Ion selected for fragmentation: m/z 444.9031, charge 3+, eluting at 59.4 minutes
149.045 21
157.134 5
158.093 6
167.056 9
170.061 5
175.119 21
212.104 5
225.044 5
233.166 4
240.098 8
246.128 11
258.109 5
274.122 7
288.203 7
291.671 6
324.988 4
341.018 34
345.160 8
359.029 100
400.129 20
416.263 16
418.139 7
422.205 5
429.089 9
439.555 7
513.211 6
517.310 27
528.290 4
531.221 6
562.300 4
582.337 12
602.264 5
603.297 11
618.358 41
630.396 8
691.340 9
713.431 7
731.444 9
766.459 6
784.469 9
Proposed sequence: EQC[Carbamidomethyl]LALTTQLR
Posterior probability: 0.99
PTMs: carbamidomethylation on C3
Molecular formula: C55H97N17O19S
Calculated monoisotopic mass: 1331.6867 Da
Intensity explained: 45%
Backbone bonds with an ion: 9 of 10
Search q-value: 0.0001
Protein: Photosystem I reaction center subunit II, chloroplastic (psaD, Q39615)
Position in protein: 119-129
Protein's organism: Chlamydomonas reinhardtii
Order taken from the database: E1-Q2
Peak assignments:
175.119,y1+
288.203,y2+
416.263,y3+
517.310,y4+
618.358,y5+
731.444,y6+
258.109,b2+
418.139,b3+
531.221,b4+
602.264,b5+
158.093,y1-NH3+
713.431,y6-H2O+
784.469,y7-H2O+
240.098,b2-H2O+
400.129,b3-H2O+
513.211,b4-H2O+
246.128,int(C[Carbamidomethyl]L-CO)
274.122,int(C[Carbamidomethyl]L)
345.160,int(C[Carbamidomethyl]LA)

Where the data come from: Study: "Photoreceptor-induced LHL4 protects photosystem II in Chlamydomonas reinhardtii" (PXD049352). Biological source: Chlamydomonas reinhardtii. The study examines how the LHC-like protein LHL4, induced by UV-B and blue light photoreceptor signalling in Chlamydomonas reinhardtii, protects photosystem II under light stress. Crosslinking mass spectrometry was applied to LHL4-containing blue native gel bands from thylakoids to map its interaction with monomeric photosystem II core complexes. The enzyme used for digestion was trypsin. Spectra were acquired on Orbitrap Exploris 480.